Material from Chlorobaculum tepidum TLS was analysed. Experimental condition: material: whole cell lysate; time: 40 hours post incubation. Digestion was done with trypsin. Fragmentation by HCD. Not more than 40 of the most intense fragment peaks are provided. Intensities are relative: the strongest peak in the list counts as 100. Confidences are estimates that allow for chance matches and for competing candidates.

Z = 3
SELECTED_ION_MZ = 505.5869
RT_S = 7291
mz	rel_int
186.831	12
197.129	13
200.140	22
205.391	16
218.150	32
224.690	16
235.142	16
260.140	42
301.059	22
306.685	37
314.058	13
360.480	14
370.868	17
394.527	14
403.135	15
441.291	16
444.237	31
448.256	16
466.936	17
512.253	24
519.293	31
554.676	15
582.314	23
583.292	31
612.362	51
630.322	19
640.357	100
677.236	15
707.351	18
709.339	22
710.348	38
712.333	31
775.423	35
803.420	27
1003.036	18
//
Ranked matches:
#1 TWRPVYEAFM[Oxidation]AK	very high
Monoisotopic mass: 1513.7388 Da; Intensity explained: 56%; Protein: Uncharacterized protein (CT2246, Q8KAB7); Precursor neutral mass: 1513.739 Da
Annotation: b5 at 640.357, a5 at 612.362, a2 at 260.140, a6 at 775.423, y2 at 218.150, y6 at 712.333, b3 at 444.237, y5 at 583.292, y5-CH4SO at 519.293, b6 at 803.420, y4 at 512.253, y2-H2O at 200.140, y11 2+ at 707.351, y4-CH4SO at 448.256